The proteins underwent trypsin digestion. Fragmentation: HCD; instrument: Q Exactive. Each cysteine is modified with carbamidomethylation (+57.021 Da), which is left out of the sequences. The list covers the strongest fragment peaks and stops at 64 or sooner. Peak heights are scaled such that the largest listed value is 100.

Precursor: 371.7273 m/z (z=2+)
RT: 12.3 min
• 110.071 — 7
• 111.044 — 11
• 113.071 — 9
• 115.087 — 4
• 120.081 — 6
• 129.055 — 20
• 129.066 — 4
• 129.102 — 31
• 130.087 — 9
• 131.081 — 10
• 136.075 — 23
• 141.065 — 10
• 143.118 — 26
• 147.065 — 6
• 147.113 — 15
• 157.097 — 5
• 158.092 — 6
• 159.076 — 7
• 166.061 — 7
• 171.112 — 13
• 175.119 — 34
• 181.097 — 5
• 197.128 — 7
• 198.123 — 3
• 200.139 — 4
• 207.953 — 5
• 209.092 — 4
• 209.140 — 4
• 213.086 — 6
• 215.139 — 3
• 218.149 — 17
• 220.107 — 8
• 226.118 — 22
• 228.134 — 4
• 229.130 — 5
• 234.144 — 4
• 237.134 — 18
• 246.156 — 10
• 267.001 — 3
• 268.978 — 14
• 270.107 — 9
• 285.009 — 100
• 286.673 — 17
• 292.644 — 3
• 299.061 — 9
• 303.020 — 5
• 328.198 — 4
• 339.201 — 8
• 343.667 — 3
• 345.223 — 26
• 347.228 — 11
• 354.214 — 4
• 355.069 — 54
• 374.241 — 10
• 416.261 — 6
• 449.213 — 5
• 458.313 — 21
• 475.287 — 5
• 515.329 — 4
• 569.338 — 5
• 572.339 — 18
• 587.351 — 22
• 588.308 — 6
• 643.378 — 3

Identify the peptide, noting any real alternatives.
{"VAPQLSK": 0.99}

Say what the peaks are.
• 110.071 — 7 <?>
• 111.044 — 11 <?>
• 113.071 — 9 <?>
• 115.087 — 4 <?>
• 120.081 — 6 <?>
• 129.055 — 20 <?>
• 129.066 — 4 <?>
• 129.102 — 31 <y1-18>
• 130.087 — 9 <y1-17>
• 131.081 — 10 <?>
• 136.075 — 23 <?>
• 141.065 — 10 <?>
• 143.118 — 26 <a2>
• 147.065 — 6 <?>
• 147.113 — 15 <y1>
• 157.097 — 5 <?>
• 158.092 — 6 <?>
• 159.076 — 7 <?>
• 166.061 — 7 <?>
• 171.112 — 13 <b2>
• 175.119 — 34 <?>
• 181.097 — 5 <?>
• 197.128 — 7 <?>
• 198.123 — 3 <?>
• 200.139 — 4 <?>
• 207.953 — 5 <?>
• 209.092 — 4 <?>
• 209.140 — 4 <?>
• 213.086 — 6 <?>
• 215.139 — 3 <?>
• 218.149 — 17 <?>
• 220.107 — 8 <?>
• 226.118 — 22 <?>
• 228.134 — 4 <?>
• 229.130 — 5 <?>
• 234.144 — 4 <y2>
• 237.134 — 18 <?>
• 246.156 — 10 <?>
• 267.001 — 3 <?>
• 268.978 — 14 <?>
• 270.107 — 9 <?>
• 285.009 — 100 <?>
• 286.673 — 17 <y5^2>
• 292.644 — 3 <?>
• 299.061 — 9 <?>
• 303.020 — 5 <?>
• 328.198 — 4 <?>
• 339.201 — 8 <?>
• 343.667 — 3 <?>
• 345.223 — 26 <?>
• 347.228 — 11 <y3>
• 354.214 — 4 <?>
• 355.069 — 54 <?>
• 374.241 — 10 <?>
• 416.261 — 6 <?>
• 449.213 — 5 <?>
• 458.313 — 21 <?>
• 475.287 — 5 <y4>
• 515.329 — 4 <?>
• 569.338 — 5 <?>
• 572.339 — 18 <y5>
• 587.351 — 22 <?>
• 588.308 — 6 <?>
• 643.378 — 3 <y6>

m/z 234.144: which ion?
The peak at m/z 234.144 is the ion y2, which here means the last 2 residues (SK), charge 1+.

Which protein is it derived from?
Meiotically up-regulated protein Msb1/Mug8 domain-containing protein (BJF96_g4284, A0A2J8C6A7), residues 236 to 242.